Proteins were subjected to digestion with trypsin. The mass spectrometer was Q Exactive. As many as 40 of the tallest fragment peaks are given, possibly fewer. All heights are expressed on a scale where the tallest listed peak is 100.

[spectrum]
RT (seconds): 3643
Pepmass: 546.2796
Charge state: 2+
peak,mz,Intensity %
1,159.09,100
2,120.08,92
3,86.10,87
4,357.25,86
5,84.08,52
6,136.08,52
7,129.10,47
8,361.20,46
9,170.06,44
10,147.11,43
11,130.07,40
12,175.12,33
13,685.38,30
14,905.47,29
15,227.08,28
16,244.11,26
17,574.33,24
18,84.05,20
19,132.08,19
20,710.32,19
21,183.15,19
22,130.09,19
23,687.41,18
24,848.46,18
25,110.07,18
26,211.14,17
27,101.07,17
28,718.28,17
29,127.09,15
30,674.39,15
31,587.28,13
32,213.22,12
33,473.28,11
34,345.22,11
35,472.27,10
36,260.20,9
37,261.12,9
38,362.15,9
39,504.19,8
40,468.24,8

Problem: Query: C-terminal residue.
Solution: Lysine (K).

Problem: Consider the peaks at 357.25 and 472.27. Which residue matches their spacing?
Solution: The observed gap, 115.02, agrees with the residue mass of aspartate (D), 115.03.

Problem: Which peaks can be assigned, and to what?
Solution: y_1 at 147.11, y_2 at 260.20, y_3 at 357.25, y_4 at 472.27, y_7 at 685.38, y_8 at 848.46, y_9 at 905.47, b_2 at 244.11, y_1-H2O at 129.10, y_1-NH3 at 130.09, internal PL-CO at 183.15, internal PL at 211.14, imm. K-NH3 at 84.08, imm. L/I at 86.10, imm. Y at 136.08, imm. W at 159.09

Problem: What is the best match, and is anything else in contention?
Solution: WGYGGVDPLK (almost certain)
Probable co-eluting peptide: KTLAPYFQLTQAVR, charge 3, m/z 545.98; its peaks: y_1 at 175.12, y_3 at 345.22, y_4 at 473.28, y_5 at 574.33, b_6 at 674.39, y_6 at 687.41